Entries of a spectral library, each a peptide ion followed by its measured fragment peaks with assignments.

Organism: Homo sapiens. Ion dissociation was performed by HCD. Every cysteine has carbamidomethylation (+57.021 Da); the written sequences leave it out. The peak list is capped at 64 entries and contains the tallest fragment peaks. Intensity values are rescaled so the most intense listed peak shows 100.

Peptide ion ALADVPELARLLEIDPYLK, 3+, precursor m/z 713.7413
102.0549 5 immonium E
110.0716 4
120.0809 26
129.1023 16 y1-H2O
130.0862 10 y1-NH3
136.0757 10 immonium Y
147.1127 21 y1
157.1334 100 a2
173.1285 7
183.1485 4
185.1283 67 b2
185.1638 6
187.0712 4 internal AD
187.1076 5
187.1444 5
197.1281 4 internal VP
201.1234 7 internal ID-CO
211.1437 5
213.1594 3
215.1388 6 internal EL-CO
227.1031 6 internal PE
229.1180 4 internal ID
233.1285 8 internal PY-CO
239.1751 5
243.1328 4 internal EL
256.1656 9 b3
258.1452 4
260.1965 28 y2
261.1235 16 internal PY
286.1398 13 internal ADV
300.1553 11 internal LAD
357.1768 10
371.1913 21 b4
374.2084 10 internal PYL
399.2232 4 internal LADV
423.2576 5 y3
425.2393 4
442.2659 9 a5
470.2631 6 b5
504.3177 6
520.3125 86 y4
557.3246 5
557.6592 8
575.8276 11
632.3774 7
635.3383 5 y5
722.4305 4 y12²⁺
779.4437 9
835.4794 60 y14²⁺
885.0102 18 y15²⁺
908.4476 4
922.5399 7
924.5454 4
942.5270 10 y16²⁺
943.0287 15 y16²⁺ 13C
965.5192 5
978.0452 28 y17²⁺
978.5469 43 y17²⁺ 13C
1150.6464 43
1207.6589 4
1249.7113 10
1364.7455 9
1410.7511 4
1435.7806 22
Reliability: 99%

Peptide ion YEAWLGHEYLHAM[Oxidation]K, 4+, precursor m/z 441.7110
110.0711 23 immonium H
119.0489 8
120.0805 5
129.1019 17 y1-H2O
130.0647 4
130.0859 3 y1-NH3
132.0803 6
133.0426 3
136.0752 100 immonium Y
143.0694 2
147.0434 6
147.1123 7 y1
155.0807 4
159.0911 20 immonium W
166.0611 2
167.0922 3 internal GH-CO
173.0914 4
175.1183 4
178.0604 2
183.0759 3
187.0858 10
195.0870 9 internal GH
202.0854 6
226.1543 3
230.1280 8 internal AW-CO
230.1493 2 y2-CH4SO
235.0819 3
237.1355 3
244.1645 21
246.1261 4
252.1078 7
255.1487 2
258.1227 9 internal AW
265.1171 17 a2
272.1740 4
274.1210 3
293.1118 6 b2
294.1476 3 y2
301.1853 3 y3-CH4SO
308.1702 3 y5²⁺
324.1288 4 internal GHE
357.2484 2
365.1840 4 y3
369.1545 3
369.2231 9
415.1687 3
468.2914 3
490.7500 4 y8-CH4SO²⁺
502.2424 5 y4
517.2784 10
519.2609 5 y9-CH4SO²⁺
522.7477 4 y8²⁺
529.2127 7
551.2586 6 y9²⁺
575.8018 5 y10-CH4SO²⁺
607.8015 5 y10²⁺
630.3616 4
664.2834 3
692.2744 8
714.3879 3 y6-CH4SO
728.3303 2
778.3882 2 y6
843.4314 2 y7-CH4SO
907.4271 3 y7
Reliability: 99%

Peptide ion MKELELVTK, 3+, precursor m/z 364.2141
129.0672 4
129.1036 55 y1-H2O
130.0513 5
130.0876 22 y1-NH3
147.1143 43 y1
173.1303 11 internal VT-CO
174.1199 4 y3²⁺
185.1667 10 internal LV-CO
195.1147 6
197.1303 9
201.1254 8 internal VT
212.1414 5
213.1258 6
213.1616 8 internal LV
213.6414 9
215.1416 5 internal EL-CO
225.1259 5 internal EL-H2O
230.1521 21 y2-H2O
230.6628 4 y4²⁺
237.6433 10
240.1365 8 internal KE-H2O
243.1372 8 internal EL
248.1629 100 y2
258.1473 4 internal KE
260.1452 9 b2
268.1319 8
269.1582 4
279.6541 6
286.1431 5
302.1653 4
311.1813 4
314.2101 4 internal LVT
325.6999 4
329.2217 6 y3-H2O
343.2373 8
347.2322 60 y3
353.2222 5 internal KEL-H2O
354.1665 4
371.1778 9 b3-H2O
371.2318 5 internal KEL
389.1891 16 b3
399.2268 10
460.3174 40 y4
471.2940 4 y8-H2O²⁺
471.7863 8 y8-NH3²⁺
472.2842 8 y8-NH3²⁺ 13C
473.2116 6
480.2975 14 y8²⁺
482.2646 4
500.2206 17
500.2797 7 internal KELE
501.2172 4
502.2758 11 b4
510.2604 5
518.2327 4
528.2747 7
571.3498 11 y5-H2O
589.3626 7 y5
613.3060 4 b5-H2O
631.3173 18 b5
702.4479 7 y6
744.4023 5 b6
813.4802 5 y7-H2O
831.4898 8 y7
Reliability: 99%

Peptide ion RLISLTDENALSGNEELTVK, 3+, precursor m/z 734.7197
101.0715 30
102.0555 33 immonium E
110.0718 44
120.0812 95
129.1025 81 y1-H2O
130.0865 37 y1-NH3
136.0759 42
143.1182 84
147.1129 70 y1
158.0925 15
169.0975 19
169.1339 23
171.1130 18
173.1289 25
175.1195 34
183.1129 18
185.1651 86
197.1292 23
199.1081 21
200.1396 19
201.1232 28
213.0869 19
213.1599 83
217.0817 19
219.1496 18
227.1029 37
228.1342 33
244.0926 17
245.0763 17
246.1815 21 y2
326.1740 20
326.2431 15
347.2295 30 y3
360.1980 46
383.2769 23 b3
460.3162 16 y4
470.3080 16 b4
473.2837 38
548.3121 17
557.3003 67 b10²⁺
572.3546 34
583.3942 38 b5
589.3620 16 y5
632.8228 15
635.3422 17
655.3915 29
684.4409 29 b6
704.3531 17
719.3897 32
722.8921 20
768.4787 33
799.4716 61 b7
832.4634 38
867.5465 24
889.4622 50 y8
928.5141 55 b8
931.5419 22
976.4958 100 y9
1040.5973 27
1042.5590 45 b9
1085.5958 35 a10
1089.5791 27 y10
1104.5858 35
1113.5906 62 b10
Reliability: 90%

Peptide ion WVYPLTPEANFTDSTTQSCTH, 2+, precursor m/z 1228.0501
110.0717 17 immonium H
120.0812 7 immonium F
130.0656 9
136.0761 18 immonium Y
156.0769 32 y1
159.0918 17 immonium W
183.1493 25 internal PL-CO
199.1079 9 internal TP
204.0870 10
211.1442 39 internal PL
215.1389 8 internal LT
227.1025 10 internal PE
233.1286 10 internal YP-CO
239.1148 7 y2-H2O
241.1334 14
257.1246 14 y2
258.1603 81 a2
261.1227 11 internal YP
268.1656 9
286.1552 100 b2
294.1814 26 internal PLT-H2O
312.1917 58 internal PLT
374.2068 13 internal YPL
404.1966 11
417.1569 9 y3
447.2638 7
449.2190 32 b3
457.2469 21
475.2554 28 internal YPLT
498.2718 7
504.1875 25 y4
538.2880 8 internal PLTPE
546.2688 7 b4
579.3307 7
597.3389 10
632.2441 7 y5
732.4045 9 a6
733.2908 13 y6
742.3926 19 b6-H2O
760.4014 21 b6
761.3943 10
834.3441 8 y7
839.8377 7 y15-NH3²⁺
848.3495 30 y15²⁺
889.8647 8 y16-H2O²⁺
898.8768 21 y16²⁺
921.3715 25 y8
994.9418 12 y18-H2O²⁺
1003.9448 46 y18²⁺
1004.4438 78 y18²⁺ 13C
1036.3984 7 y9
1076.9579 11 y19-NH3²⁺
1085.4746 39 y19²⁺
1137.4501 23 y10
1284.5161 10 y11
1285.5026 7
1398.5507 10 y12
1399.5570 10 y12 13C
1469.5988 12 y13
1470.5707 8
1695.6926 65 y15
1796.7289 9 y16
1797.7511 11
2006.8363 8
Reliability: 99%